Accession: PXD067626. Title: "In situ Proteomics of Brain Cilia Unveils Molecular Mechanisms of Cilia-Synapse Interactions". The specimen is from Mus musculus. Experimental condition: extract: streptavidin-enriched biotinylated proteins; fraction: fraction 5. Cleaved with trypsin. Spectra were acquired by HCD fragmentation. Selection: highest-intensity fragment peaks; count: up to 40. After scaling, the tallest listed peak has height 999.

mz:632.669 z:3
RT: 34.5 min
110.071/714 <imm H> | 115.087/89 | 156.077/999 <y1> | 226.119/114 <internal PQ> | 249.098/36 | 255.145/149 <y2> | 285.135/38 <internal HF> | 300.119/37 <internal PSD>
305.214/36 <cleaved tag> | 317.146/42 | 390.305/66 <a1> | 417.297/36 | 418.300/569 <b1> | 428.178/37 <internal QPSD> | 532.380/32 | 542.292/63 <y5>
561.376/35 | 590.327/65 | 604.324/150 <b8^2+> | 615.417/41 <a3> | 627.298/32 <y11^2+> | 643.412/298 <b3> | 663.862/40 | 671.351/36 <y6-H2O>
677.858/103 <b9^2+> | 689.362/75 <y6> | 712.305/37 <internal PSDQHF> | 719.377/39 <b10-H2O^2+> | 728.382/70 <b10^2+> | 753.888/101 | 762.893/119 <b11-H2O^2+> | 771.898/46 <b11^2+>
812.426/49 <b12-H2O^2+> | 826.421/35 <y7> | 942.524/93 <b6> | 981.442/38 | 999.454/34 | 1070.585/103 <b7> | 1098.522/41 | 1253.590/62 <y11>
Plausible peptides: {"(tmtpro)-LPQPSDQHFTSVVH": 0.99}
Mods: a TMTpro tag on the N-terminus; Chemical formula: C79[13C]7H131N21[15N]2O25; Intensity explained: 88%; Backbone bonds with an ion: 10 of 13; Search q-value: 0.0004; Protein: Unconventional myosin-VI (Myo6, Q64331); Species: Mus musculus; Order not shown by the fragments: P2-Q3, P4-D6